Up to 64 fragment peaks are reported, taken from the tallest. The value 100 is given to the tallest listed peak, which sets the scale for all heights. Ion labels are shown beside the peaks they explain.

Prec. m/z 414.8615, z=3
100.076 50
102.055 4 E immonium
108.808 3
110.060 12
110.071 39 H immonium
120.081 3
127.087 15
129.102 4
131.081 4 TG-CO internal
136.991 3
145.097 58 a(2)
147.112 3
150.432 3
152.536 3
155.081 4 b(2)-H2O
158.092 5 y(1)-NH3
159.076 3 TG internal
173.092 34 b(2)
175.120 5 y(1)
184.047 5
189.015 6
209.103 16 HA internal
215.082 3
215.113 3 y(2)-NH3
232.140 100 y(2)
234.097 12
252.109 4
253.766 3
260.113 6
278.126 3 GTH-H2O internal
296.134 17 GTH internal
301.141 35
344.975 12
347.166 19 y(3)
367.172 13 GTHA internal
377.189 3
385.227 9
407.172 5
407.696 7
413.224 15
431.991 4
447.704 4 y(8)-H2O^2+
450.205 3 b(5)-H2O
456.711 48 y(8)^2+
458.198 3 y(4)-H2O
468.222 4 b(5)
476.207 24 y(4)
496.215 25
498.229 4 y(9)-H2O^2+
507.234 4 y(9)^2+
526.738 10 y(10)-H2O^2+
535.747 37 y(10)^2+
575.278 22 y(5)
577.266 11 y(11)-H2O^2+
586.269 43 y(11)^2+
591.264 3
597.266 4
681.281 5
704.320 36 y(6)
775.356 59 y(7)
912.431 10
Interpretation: ATGTHAQ(deam)VEDGR [confident]
Calculated monoisotopic mass: 1241.5636 Da; Share of listed intensity explained: 70%; Protein: Pyrroline-5-carboxylate reductase 1, mitochondrial (PYCR1, P32322); Residues whose order the peaks leave open: none

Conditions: Sample origin: Homo sapiens. Sample details: extract: multidrug inhibitor bead kinase enrichment; method: 2 m monolithic silica-C18 column, Q Exactive. Precursors were fragmented using HCD.